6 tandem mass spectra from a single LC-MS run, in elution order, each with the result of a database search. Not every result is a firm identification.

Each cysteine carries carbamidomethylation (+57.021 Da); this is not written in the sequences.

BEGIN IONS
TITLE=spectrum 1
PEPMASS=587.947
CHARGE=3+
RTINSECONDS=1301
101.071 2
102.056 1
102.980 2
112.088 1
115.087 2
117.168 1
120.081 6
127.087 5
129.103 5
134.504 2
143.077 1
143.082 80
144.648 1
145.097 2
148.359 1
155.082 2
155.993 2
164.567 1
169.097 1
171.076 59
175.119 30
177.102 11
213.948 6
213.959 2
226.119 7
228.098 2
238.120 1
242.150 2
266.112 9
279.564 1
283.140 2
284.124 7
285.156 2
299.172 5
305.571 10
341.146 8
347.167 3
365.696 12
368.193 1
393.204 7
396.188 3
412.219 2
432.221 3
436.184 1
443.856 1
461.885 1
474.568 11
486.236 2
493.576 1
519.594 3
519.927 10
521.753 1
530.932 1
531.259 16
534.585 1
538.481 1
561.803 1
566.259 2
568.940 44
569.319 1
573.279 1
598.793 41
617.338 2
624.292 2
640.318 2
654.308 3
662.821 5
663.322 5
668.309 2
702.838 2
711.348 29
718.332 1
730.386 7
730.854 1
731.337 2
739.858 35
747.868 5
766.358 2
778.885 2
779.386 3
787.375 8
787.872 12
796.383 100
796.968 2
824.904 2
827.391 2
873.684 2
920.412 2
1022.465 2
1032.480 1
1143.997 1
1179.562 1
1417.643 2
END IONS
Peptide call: GP[Oxidation]P[Oxidation]GPQGPAGEQGPRGDR 0.75
Peak annotations: 175.12 (y1), 347.17 (y3), 393.20 (y7 2+), 486.24 (y9 2+), 521.75 (y10 2+), 598.79 (y12 2+), 662.82 (y13 2+), 711.35 (y14 2+), 739.86 (y15 2+), 493.58 (y15 3+), 796.38 (y16 2+), 531.26 (y16 3+), 568.94 (y17 3+), 171.08 (b2), 284.12 (b3), 341.15 (b4), 566.26 (b6), 640.32 (y6-NH3), 654.31 (y13-NH3 2+), 702.84 (y14-NH3 2+), 730.85 (y15-H2O 2+), 787.38 (y16-H2O 2+), 787.87 (y16-NH3 2+), 266.11 (b3-H2O), 143.08 (a2), 127.09 (int GP-CO), 155.08 (int GP), 169.10 (int PA), 226.12 (int PQ), 283.14 (int GPQ), 396.19 (int P[Oxidation]GPQ), 101.07 (immonium Q), 102.06 (immonium E), 112.09 (immonium R-NH3), 663.32 (y13 2+ isotope)

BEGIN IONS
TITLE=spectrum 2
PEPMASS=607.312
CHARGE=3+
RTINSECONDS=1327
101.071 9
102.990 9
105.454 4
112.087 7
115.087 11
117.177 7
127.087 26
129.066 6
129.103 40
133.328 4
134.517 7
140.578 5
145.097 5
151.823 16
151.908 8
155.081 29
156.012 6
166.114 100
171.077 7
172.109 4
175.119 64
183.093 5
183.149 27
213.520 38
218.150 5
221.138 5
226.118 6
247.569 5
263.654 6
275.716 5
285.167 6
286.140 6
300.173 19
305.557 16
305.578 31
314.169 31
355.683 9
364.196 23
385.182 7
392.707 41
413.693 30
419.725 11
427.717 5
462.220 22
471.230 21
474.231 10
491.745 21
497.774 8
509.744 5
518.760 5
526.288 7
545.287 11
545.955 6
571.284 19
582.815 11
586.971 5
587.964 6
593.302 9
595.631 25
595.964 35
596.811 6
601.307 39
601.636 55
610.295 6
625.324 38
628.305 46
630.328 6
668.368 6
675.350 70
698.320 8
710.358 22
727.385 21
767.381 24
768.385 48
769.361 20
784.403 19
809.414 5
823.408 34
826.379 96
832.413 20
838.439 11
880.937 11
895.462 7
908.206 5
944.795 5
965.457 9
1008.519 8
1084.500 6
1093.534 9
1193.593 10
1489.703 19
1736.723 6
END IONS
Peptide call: not identified

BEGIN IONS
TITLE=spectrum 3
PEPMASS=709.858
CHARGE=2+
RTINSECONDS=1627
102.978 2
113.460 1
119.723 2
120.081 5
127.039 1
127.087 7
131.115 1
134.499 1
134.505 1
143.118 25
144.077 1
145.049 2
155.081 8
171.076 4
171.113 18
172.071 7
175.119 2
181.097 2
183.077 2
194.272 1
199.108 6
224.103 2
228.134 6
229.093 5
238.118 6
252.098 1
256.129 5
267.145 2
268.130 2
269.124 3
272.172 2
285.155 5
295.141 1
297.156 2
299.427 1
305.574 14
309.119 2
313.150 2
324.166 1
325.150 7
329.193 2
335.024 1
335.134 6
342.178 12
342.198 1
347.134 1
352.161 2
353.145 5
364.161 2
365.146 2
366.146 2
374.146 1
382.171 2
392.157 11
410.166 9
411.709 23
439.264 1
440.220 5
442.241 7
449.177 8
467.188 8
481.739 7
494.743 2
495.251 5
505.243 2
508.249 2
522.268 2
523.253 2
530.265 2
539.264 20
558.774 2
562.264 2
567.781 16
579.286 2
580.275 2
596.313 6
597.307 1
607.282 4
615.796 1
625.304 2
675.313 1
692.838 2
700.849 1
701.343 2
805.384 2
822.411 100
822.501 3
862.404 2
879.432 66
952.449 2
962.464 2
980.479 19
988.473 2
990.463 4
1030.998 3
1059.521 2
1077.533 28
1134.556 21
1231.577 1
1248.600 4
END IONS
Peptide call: GLNGPTGPP[Oxidation]GP[Oxidation]P[Oxidation]GPR 0.35; else GLNGPTGP[Oxidation]P[Oxidation]GPP[Oxidation]GPR 0.35
Too few site-determining ions to place the modification firmly.
Peak annotations (first sequence): 175.12 (y1), 272.17 (y2), 329.19 (y3), 442.24 (y4), 822.41 (y8), 411.71 (y8 2+), 879.43 (y9), 440.22 (y9 2+), 980.48 (y10), 1077.53 (y11), 1134.56 (y12), 567.78 (y12 2+), 1248.60 (y13), 171.11 (b2), 285.16 (b3), 342.18 (b4), 805.38 (y8-NH3), 862.40 (y9-NH3), 962.46 (y10-H2O), 481.74 (y10-H2O 2+), 1059.52 (y11-H2O), 530.27 (y11-H2O 2+), 558.77 (y12-H2O 2+), 1231.58 (y13-NH3), 615.80 (y13-H2O 2+), 267.15 (b3-H2O), 268.13 (b3-NH3), 324.17 (b4-H2O), 325.15 (b4-NH3), 522.27 (b6-H2O), 523.25 (b6-NH3), 579.29 (b7-H2O), 580.28 (b7-NH3), 143.12 (a2), 700.85 (precursor-H2O 2+), 701.34 (precursor-NH3 2+), 127.09 (int GP-CO), 144.08 (int NG-CO), 155.08 (int GP), 171.08 (int P[Oxidation]G), 172.07 (int NG), 181.10 (int PT-H2O), 199.11 (int PT), 228.13 (int LN), 238.12 (int GPT-H2O), 256.13 (int GPT), 269.12 (int NGP), 313.15 (int GPTG)

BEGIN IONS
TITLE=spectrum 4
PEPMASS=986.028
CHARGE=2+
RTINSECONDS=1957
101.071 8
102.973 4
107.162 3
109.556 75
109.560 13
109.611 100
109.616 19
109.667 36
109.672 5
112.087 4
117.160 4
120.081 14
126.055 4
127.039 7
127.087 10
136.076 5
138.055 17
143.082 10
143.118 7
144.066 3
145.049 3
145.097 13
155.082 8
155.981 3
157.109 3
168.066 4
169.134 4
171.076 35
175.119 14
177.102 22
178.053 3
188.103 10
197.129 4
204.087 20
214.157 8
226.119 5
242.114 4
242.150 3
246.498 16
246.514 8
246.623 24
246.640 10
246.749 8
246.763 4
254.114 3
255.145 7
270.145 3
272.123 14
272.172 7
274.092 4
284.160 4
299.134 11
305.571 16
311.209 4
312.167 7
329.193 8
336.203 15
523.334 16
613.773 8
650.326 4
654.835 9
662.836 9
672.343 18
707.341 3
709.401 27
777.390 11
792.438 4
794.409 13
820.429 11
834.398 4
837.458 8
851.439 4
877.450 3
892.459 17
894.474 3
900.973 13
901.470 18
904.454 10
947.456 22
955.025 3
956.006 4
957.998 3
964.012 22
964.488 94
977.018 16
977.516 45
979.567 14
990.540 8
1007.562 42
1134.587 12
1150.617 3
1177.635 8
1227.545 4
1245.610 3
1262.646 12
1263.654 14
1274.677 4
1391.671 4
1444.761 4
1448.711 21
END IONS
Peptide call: GIPVRGEQGIP[Oxidation]GPP[Oxidation]GPTGPR 0.70
Peak annotations: 175.12 (y1), 272.17 (y2), 329.19 (y3), 794.41 (y8), 851.44 (y9), 964.49 (y10), 1134.59 (y12), 1262.65 (y13), 1391.67 (y14), 1448.71 (y15), 900.97 (y18 2+), 523.33 (b5), 709.40 (b7), 837.46 (b8), 894.47 (b9), 1007.56 (b10), 1177.64 (b12), 1274.68 (b13), 1444.76 (b15), 157.11 (y1-H2O), 255.15 (y2-NH3), 312.17 (y3-NH3), 777.39 (y8-NH3), 834.40 (y9-NH3), 947.46 (y10-NH3), 1245.61 (y13-NH3), 892.46 (y18-NH3 2+), 820.43 (b8-NH3), 877.45 (b9-NH3), 990.54 (b10-NH3), 143.12 (a2), 979.57 (a10), 977.02 (precursor-H2O 2+), 977.52 (precursor-NH3 2+), 284.16 (int GIP[Oxidation]), 101.07 (immonium Q), 112.09 (immonium R-NH3), 901.47 (y18 2+ isotope), 1263.65 (y13 isotope)

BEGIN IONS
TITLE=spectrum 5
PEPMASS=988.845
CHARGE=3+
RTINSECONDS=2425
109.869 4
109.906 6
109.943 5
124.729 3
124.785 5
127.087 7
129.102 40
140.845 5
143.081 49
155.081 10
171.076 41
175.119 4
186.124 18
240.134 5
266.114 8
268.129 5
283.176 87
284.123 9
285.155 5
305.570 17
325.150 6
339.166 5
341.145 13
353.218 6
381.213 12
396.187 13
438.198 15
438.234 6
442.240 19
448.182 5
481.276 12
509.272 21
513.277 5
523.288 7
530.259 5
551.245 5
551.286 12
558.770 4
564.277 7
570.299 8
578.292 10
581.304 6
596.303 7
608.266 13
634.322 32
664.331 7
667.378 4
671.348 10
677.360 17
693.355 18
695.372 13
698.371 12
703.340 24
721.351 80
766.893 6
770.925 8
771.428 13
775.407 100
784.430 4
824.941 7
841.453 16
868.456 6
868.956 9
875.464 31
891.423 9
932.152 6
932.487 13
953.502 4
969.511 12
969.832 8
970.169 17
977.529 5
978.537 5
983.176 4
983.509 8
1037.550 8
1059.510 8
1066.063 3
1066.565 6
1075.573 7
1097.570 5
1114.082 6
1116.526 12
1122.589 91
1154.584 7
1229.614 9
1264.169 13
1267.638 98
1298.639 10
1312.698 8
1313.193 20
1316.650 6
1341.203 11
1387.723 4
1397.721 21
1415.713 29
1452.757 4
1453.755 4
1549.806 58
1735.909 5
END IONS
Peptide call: GP[Oxidation]P[Oxidation]GPP[Oxidation]GIP[Oxidation]GPAGISVPGKP[Oxidation]GQQGLTGAP[Oxidation]GPR 0.50; else P[Oxidation]GP[Oxidation]GPP[Oxidation]GIP[Oxidation]GPAGISVPGKP[Oxidation]GQQGLTGAP[Oxidation]GPR 0.20
The order of two neighbouring residues is in doubt.
Peak annotations (first sequence): 175.12 (y1), 442.24 (y4), 513.28 (y5), 570.30 (y6), 671.35 (y7), 784.43 (y8), 841.45 (y9), 969.51 (y10), 1097.57 (y11), 1154.58 (y12), 1267.64 (y13), 634.32 (y13 2+), 698.37 (y14 2+), 1452.76 (y15), 1549.81 (y16), 775.41 (y16 2+), 824.94 (y17 2+), 1735.91 (y18), 868.46 (y18 2+), 953.50 (y20 2+), 1037.55 (y22 2+), 1066.06 (y23 2+), 1122.59 (y24 2+), 1264.17 (y27 2+), 1312.70 (y28 2+), 1341.20 (y29 2+), 1397.72 (y30 2+), 932.15 (y30 3+), 969.83 (y31 3+), 171.08 (b2), 284.12 (b3), 341.15 (b4), 438.20 (b5), 551.25 (b6), 608.27 (b7), 721.35 (b8), 891.42 (b10), 1059.51 (b12), 1116.53 (b13), 1229.61 (b14), 1316.65 (b15), 1415.71 (b16), 766.89 (y16-NH3 2+), 1114.08 (y24-NH3 2+), 266.11 (b3-H2O), 703.34 (b8-H2O), 1298.64 (b15-H2O), 143.08 (a2), 693.36 (a8), 1387.72 (a16), 983.18 (precursor-NH3 3+), 127.09 (int GP-CO), 155.08 (int GP), 186.12 (int GK), 268.13 (int P[Oxidation]GP), 283.18 (int PGK), 325.15 (int GPP[Oxidation]G), 339.17 (int P[Oxidation]GPA), 381.21 (int PP[Oxidation]GI), 396.19 (int P[Oxidation]GPAG), 509.27 (int P[Oxidation]GPAGI), 581.30 (int PGKP[Oxidation]GQ), 868.96 (y18 2+ isotope), 932.49 (y30 3+ isotope), 970.17 (y31 3+ isotope), 983.51 (precursor-NH3 3+ isotope), 1066.57 (y23 2+ isotope), 1313.19 (y28 2+ isotope), 1453.76 (y15 isotope)

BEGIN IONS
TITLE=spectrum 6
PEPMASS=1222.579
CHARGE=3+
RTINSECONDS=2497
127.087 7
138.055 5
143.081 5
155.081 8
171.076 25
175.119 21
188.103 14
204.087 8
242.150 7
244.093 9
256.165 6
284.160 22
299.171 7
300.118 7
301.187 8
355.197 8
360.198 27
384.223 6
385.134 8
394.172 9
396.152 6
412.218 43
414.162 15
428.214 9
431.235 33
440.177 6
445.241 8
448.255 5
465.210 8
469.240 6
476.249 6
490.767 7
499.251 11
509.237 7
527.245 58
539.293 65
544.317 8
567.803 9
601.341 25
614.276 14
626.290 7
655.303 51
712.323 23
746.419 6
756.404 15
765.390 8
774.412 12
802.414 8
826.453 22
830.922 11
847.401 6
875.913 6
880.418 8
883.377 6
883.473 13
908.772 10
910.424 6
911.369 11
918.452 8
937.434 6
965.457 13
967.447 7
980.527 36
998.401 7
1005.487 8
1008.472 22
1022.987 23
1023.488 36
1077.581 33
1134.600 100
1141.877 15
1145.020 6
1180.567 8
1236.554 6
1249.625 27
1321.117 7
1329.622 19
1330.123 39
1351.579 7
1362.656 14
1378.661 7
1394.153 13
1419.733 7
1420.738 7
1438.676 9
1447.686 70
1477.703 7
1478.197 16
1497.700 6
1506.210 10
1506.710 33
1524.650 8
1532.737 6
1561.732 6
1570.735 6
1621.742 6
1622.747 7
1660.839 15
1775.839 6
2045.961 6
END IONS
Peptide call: AGDP[Oxidation]GLQGPAGAP[Oxidation]GEKGEPGDDGPSGLDGPPGPQGLAGQR 0.70
Peak annotations: 175.12 (y1), 360.20 (y3), 431.24 (y4), 544.32 (y5), 601.34 (y6), 826.45 (y8), 883.47 (y9), 980.53 (y10), 490.77 (y10 2+), 1077.58 (y11), 539.29 (y11 2+), 1134.60 (y12), 567.80 (y12 2+), 1249.63 (y13), 1419.73 (y15), 802.41 (y17 2+), 1660.84 (y18), 830.92 (y18 2+), 1022.99 (y22 2+), 1329.62 (y28 2+), 1477.70 (y32 2+), 1506.21 (y33 2+), 244.09 (b3), 414.16 (b5), 527.25 (b6), 655.30 (b7), 712.32 (b8), 880.42 (b10), 937.43 (b11), 1008.47 (b12), 1621.74 (b18), 965.46 (y21-H2O 2+), 1321.12 (y28-NH3 2+), 1497.70 (y33-NH3 2+), 1561.73 (y34-NH3 2+), 396.15 (b5-H2O), 509.24 (b6-H2O), 499.25 (a6), 127.09 (int GP-CO), 143.08 (int P[Oxidation]G-CO), 155.08 (int GP), 171.08 (int P[Oxidation]G), 242.15 (int LQ), 284.16 (int P[Oxidation]GL), 299.17 (int GLQ), 300.12 (int P[Oxidation]GE), 355.20 (int PSGL), 385.13 (int PGDD), 412.22 (int P[Oxidation]GLQ), 428.21 (int P[Oxidation]GEK), 469.24 (int P[Oxidation]GLQG), 614.28 (int P[Oxidation]GEKGE), 1023.49 (y22 2+ isotope), 1330.12 (y28 2+ isotope), 1420.74 (y15 isotope), 1478.20 (y32 2+ isotope), 1622.75 (b18 isotope)

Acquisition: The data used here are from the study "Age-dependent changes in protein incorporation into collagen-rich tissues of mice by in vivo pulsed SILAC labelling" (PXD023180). The sample under study is from Mus musculus. Sample conditions: treatment: pulsed SILAC heavy lysine diet. Protease for the digest: trypsin. For these spectra the fragmentation method was HCD.